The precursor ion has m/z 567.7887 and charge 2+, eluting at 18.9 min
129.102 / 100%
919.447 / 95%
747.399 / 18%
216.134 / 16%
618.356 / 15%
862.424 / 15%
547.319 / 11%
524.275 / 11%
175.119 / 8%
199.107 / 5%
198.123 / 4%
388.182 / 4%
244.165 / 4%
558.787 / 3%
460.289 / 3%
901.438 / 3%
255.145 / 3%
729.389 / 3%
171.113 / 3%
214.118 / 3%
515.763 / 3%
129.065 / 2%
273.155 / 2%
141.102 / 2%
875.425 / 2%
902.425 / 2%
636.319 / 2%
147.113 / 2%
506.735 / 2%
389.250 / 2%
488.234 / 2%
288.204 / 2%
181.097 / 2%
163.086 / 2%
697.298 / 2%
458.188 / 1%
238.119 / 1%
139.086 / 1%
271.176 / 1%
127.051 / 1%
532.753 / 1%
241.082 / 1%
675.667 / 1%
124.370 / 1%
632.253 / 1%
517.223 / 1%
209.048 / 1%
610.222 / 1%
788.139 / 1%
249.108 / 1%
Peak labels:
- y1 +R, 175.119
- y2 +L, 288.204
- y3 +T, 389.250
- y4 +A, 460.289
- y5 +S, 547.319
- y6 +A, 618.356
- y7 +E, 747.399
- y8 +D, 862.424
- y9 +G, 919.447
- y10^2 +K, 524.275
- b2 +SK, 216.134
- b3 +G, 273.155
- b4 +D, 388.182
- b5 +E, 517.223
- y2-NH3, 271.176
- y7-H2O, 729.389
- y9-H2O, 901.438
- y9-NH3, 902.425
- y10-NH3^2, 515.763
- b2-H2O, 198.123
- b2-NH3, 199.107
- b3-H2O, 255.145
- precursor-H2O^2, 558.787
Candidates:
- SKGDEASATLR [confident, 99%]
PTMs: none; Formula: C45H79N15O19; Theoretical neutral mass: 1133.5677 Da; Precursor mass error: -4.2 ppm; Matched intensity: 62%; Backbone bonds with an ion: 10 of 10; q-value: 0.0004; Protein: CP-type G domain-containing protein (AXG93_4697s1010, A0A176VR49); Protein positions: 336-346; Organism: Marchantia polymorpha; Termini: one end was not made by the enzyme; Residues the ladder does not order: none

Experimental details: This sample is of Marchantia polymorpha origin. Enzyme: trypsin. The spectra come from Orbitrap Exploris 480, and fragmentation was by HCD.